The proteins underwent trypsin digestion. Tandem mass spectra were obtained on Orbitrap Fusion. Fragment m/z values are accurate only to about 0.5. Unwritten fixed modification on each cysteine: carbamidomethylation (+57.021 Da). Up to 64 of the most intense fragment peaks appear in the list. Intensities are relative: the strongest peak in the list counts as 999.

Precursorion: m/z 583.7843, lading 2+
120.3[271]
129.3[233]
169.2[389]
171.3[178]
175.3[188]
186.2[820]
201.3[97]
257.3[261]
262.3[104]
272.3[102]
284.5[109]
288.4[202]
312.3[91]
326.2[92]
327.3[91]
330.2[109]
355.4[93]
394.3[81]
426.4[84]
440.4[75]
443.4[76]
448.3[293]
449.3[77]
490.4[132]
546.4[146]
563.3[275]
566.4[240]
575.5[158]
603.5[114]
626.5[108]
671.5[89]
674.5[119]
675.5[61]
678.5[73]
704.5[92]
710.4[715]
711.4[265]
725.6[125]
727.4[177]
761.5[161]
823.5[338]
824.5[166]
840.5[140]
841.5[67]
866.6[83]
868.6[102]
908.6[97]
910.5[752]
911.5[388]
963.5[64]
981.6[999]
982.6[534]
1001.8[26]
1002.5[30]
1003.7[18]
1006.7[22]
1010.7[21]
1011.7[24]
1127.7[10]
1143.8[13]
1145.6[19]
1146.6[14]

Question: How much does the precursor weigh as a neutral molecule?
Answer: 1165.554 Da, from (m/z − 1.00728) × 2.

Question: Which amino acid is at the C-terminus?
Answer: That is arginine (R).

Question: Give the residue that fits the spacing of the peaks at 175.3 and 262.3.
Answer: Between the peaks lies a gap of 87.0, matching serine (S), for which the residue mass is 87.0.

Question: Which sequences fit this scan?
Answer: GQASLFDWSR
P(correct): 0.99

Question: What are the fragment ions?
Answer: imm(F) 120.3 | b2-NH3 169.2 | y1 175.3 | b2 186.2 | b3 257.3 | y2 262.3 | b4-H2O 326.2 | b5-NH3 440.4 | y3 448.3 | y3 iso1 449.3 | y4-NH3 or y9-H2O²⁺ 546.4 | y4 563.3 | y5 710.4 | y5 iso1 711.4 | y6 823.5 | y6 iso1 824.5 | y7 910.5 | y7 iso1 911.5 | y8-H2O 963.5 | y8 981.6 | y8 iso1 982.6

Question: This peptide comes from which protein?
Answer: Conserved oligomeric Golgi complex subunit 3 (COG3, F4HQ84), residues 605 to 614; number of other genes with the same peptide: 2.

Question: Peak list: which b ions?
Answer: b2 and b3.

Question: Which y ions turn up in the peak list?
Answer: y1, y2, y3, y4, y5, y6, y7 and y8.

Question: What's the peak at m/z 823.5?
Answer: The m/z 823.5 peak is y6, meaning the last 6 residues (LFDWSR), charge 1+.